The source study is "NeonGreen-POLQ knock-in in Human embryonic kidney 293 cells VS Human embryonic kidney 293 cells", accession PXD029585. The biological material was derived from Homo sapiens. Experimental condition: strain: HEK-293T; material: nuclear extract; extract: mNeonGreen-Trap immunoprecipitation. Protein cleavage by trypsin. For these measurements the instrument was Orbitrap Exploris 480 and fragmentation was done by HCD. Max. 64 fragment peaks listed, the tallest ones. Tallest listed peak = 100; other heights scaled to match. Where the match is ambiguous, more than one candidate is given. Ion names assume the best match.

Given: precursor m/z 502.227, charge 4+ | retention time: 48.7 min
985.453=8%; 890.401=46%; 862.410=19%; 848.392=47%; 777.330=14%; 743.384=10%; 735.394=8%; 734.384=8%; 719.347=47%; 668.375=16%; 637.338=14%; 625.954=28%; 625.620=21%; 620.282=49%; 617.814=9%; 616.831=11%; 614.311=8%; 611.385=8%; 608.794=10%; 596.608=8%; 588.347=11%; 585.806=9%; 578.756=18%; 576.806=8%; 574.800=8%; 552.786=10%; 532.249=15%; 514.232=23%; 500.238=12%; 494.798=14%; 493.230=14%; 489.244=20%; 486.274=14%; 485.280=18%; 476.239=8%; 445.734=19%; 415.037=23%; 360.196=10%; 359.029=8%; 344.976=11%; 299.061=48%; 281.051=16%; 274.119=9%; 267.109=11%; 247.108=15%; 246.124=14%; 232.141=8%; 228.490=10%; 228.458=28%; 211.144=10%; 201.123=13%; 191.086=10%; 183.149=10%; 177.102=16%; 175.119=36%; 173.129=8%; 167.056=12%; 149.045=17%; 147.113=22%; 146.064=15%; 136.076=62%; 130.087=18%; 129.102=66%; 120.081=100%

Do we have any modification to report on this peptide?
No, none.

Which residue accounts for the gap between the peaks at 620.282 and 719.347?
The gap equals 99.065 and corresponds to valine (V), which has a residue mass of 99.068.

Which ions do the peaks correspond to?
620.282 -> y5; 848.392 -> y7; 719.347 -> y6; 175.119 -> y1; 625.954 -> y16+++ 13C; 625.620 -> y16+++; 489.244 -> y4; 493.230 -> y8++; 191.086 -> a2; 360.196 -> y3; 596.608 -> y15+++; 985.453 -> y8; 476.239 -> y12+++; 232.141 -> y2

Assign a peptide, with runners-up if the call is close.
MSDMDRTAIHEVMEQGR 99%